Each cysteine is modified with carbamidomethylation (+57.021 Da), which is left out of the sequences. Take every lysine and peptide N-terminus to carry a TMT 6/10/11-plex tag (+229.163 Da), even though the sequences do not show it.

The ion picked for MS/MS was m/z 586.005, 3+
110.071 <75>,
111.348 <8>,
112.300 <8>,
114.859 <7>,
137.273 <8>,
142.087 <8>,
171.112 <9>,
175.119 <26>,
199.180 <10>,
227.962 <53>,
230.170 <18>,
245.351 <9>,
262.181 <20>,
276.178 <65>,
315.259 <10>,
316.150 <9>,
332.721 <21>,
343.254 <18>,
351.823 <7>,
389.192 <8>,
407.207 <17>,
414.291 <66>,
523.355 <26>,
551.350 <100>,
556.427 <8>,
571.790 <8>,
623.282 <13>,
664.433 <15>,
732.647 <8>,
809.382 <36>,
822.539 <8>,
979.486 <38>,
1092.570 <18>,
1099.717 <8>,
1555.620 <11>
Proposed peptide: IAHLLGLSVTDMTR
Certainty: 0.99
Close rivals: none
Theoretical neutral mass: 1754.9916 Da; Explained intensity: 76%; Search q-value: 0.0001
Fragment assignments:
- y1, 175.119
- y3, 407.207
- y5, 623.282
- y7, 809.382
- y9, 979.486
- y10, 1092.570
- b1, 343.254
- b2, 414.291
- b3, 551.350
- b3(2+), 276.178
- b4, 664.433
- b4(2+), 332.721
- y3-H2O, 389.192
- a1, 315.259
- a3, 523.355
- internal-LG, 171.112
- internal-VTD, 316.150
- H immonium, 110.071
- intact tag, 230.170

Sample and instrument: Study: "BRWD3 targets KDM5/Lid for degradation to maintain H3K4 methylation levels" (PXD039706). Sample origin: Drosophila melanogaster. Sample conditions: material: embryos; time: 18-24 h after egg laying; extract: anti-HA immunoprecipitation; mixed conditions: BRWD3-HA IP and Oregon-R control IP, 3 replicates each. Enzyme used for proteolysis: trypsin. Run on Orbitrap Fusion, fragmented with HCD.